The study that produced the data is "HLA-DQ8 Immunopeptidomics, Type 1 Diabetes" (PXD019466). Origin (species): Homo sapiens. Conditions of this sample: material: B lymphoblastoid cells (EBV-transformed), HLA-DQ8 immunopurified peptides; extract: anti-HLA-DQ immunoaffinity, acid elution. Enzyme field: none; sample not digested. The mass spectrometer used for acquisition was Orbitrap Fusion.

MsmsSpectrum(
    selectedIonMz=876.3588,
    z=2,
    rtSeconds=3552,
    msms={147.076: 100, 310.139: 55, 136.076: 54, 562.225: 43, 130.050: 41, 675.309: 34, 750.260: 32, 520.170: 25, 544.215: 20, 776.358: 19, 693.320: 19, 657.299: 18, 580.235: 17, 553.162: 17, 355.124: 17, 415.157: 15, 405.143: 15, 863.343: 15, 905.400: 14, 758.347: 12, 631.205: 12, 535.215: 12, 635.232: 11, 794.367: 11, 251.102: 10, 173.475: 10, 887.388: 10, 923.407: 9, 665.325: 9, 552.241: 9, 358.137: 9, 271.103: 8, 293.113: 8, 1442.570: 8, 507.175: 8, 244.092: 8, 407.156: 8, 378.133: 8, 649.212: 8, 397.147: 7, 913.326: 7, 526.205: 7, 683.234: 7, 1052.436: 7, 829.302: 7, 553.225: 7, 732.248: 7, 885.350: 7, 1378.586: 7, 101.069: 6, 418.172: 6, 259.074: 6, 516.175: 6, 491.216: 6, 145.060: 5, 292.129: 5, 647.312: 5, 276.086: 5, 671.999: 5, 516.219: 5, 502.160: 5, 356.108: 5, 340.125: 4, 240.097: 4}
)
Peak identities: 101.069 (imm(Q)) | 130.050 (y1-NH3) | 136.076 (imm(Y)) | 145.060 (b2) | 147.076 (y1) | 244.092 (int. QD) | 271.103 (b4-H2O) | 292.129 (y2-H2O) | 293.113 (y2-NH3) | 310.139 (y2) | 358.137 (b5-H2O) | 378.133 (int. TEM[+15.9949]) | 405.143 (int. M[+15.9949]EQ) | 407.156 (y3-H2O) | 415.157 (b6-H2O) | 491.216 (int. LTEM[+15.9949]) | 507.175 (int. TEM[+15.9949]E) | 520.170 (int. M[+15.9949]EQD) | 535.215 (y4-H2O) | 552.241 (a7) | 553.225 (y4) | 562.225 (b7-H2O) | 580.235 (b7) | 665.325 (a8) | 675.309 (b8-H2O) | 693.320 (b8) | 776.358 (b9-H2O) | 794.367 (b9) | 829.302 (y6) | 905.400 (b10-H2O) | 923.407 (b10) | 1052.436 (b11-H2O) | 1442.570 (b14)
Top candidate: SGSGSGFLTEM[+15.9949]EQDYQ (prob. 0.99)
Precursor error: +2.2 ppm; Intensity explained: 67%; Bond coverage: 8 of 15; Species: Homo sapiens